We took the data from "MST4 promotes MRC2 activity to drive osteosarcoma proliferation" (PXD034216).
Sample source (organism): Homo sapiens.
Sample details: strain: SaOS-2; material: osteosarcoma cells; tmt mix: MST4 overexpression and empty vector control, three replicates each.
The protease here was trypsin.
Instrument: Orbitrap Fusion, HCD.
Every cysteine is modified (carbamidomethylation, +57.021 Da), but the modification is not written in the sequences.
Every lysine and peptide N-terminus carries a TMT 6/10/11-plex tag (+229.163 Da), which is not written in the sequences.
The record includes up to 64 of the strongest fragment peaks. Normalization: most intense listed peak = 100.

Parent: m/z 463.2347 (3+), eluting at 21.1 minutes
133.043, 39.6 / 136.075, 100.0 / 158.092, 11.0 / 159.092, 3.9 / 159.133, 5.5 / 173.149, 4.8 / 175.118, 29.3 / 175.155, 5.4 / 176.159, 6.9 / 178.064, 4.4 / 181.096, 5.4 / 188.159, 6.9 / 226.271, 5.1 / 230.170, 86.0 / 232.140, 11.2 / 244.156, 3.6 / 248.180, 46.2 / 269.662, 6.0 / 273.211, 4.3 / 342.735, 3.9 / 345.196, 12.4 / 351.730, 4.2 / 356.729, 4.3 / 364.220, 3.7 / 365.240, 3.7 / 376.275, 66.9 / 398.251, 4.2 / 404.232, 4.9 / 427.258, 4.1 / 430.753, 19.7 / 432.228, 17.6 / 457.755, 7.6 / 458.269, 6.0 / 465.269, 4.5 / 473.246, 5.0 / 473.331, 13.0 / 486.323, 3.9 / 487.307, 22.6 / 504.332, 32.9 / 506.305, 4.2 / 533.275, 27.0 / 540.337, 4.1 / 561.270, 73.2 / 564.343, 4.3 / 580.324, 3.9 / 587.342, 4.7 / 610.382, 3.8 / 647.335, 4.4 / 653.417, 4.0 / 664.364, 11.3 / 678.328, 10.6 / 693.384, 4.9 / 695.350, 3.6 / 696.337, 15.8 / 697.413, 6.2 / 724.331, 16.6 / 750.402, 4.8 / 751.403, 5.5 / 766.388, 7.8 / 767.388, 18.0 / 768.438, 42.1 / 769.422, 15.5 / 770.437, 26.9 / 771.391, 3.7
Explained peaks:
| m/z | ion |
|---|---|
| 376.275 | y1 |
| 504.332 | y2 |
| 664.364 | y3 |
| 345.196 | b1 |
| 432.228 | b2 |
| 561.270 | b3 |
| 724.331 | b4 |
| 486.323 | y2-H2O |
| 487.307 | y2-NH3 |
| 244.156 | y2-NH3²⁺ |
| 647.335 | y3-NH3 |
| 404.232 | a2 |
| 533.275 | a3 |
| 696.337 | a4 |
| 133.043 | immonium C(cam) |
| 136.075 | immonium Y |
| 230.170 | whole tag |
Proposed sequence: DSEYCQK - 99%
Modified residues: only the fixed ones
Formula: C53[13C]8H96N12[15N]2O20S
Calculated monoisotopic mass: 1386.6855 Da
Explained intensity: 56%
Precursor neutral mass: 1386.682 Da
Residues the ladder does not order: none